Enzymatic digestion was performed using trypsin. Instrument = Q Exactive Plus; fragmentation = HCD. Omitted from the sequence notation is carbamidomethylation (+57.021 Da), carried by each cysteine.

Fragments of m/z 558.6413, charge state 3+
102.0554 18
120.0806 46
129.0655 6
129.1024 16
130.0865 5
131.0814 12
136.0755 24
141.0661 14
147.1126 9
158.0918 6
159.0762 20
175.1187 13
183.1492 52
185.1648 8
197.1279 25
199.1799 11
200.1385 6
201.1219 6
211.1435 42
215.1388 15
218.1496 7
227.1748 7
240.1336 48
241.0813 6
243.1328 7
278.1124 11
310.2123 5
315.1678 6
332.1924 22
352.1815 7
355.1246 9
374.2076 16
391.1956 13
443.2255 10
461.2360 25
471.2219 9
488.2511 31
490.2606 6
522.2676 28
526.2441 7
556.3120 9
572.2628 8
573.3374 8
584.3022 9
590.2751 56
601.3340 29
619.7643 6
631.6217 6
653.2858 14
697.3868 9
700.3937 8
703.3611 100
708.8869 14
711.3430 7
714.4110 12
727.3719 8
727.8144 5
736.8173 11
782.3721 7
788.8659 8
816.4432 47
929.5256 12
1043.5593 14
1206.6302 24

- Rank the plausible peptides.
  GTVPLYNLLIEENAK
P(correct): 99%

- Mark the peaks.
  703.36	y(6)
590.28	y(5)
183.15	int. PL-CO
240.13	b(3)-H2O
816.44	y(7)
211.14	int. PL
488.25	int. PLYN
601.33	int. PLYNL
461.24	y(4)
197.13	int. VP
136.08	imm. Y
1206.63	y(10)
332.19	y(3)
159.08	b(2)
102.06	imm. E
129.10	y(1)-H2O
374.21	int. PLY
215.14	int. IE-CO
708.89	y(12) 2+
141.07	b(2)-H2O
1043.56	y(9)
391.20	int. LYN
714.41	int. PLYNLL
131.08	a(2)
929.53	y(8)
199.18	int. LL-CO
278.11	int. YN
443.23	y(4)-H2O
147.11	y(1)
727.37	b(7)-H2O
572.26	y(5)-H2O
218.15	y(2)
243.13	int. IE
352.18	y(6) 2+
227.17	int. LL
315.17	y(3)-NH3
201.12	y(2)-NH3
200.14	y(2)-H2O
310.21	int. VPL
130.09	y(1)-NH3

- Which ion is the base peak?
  The ion y(6) gives the peak at m/z 703.3611; it corresponds to the last 6 residues (IEENAK), charge 1+.

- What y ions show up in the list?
  y1, y2, y3, y4, y5, y6, y7, y8, y9, y10 and y12.

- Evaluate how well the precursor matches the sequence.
  m/z calculated: 558.6418. Resulting error: -0.9 ppm.

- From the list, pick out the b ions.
  b2.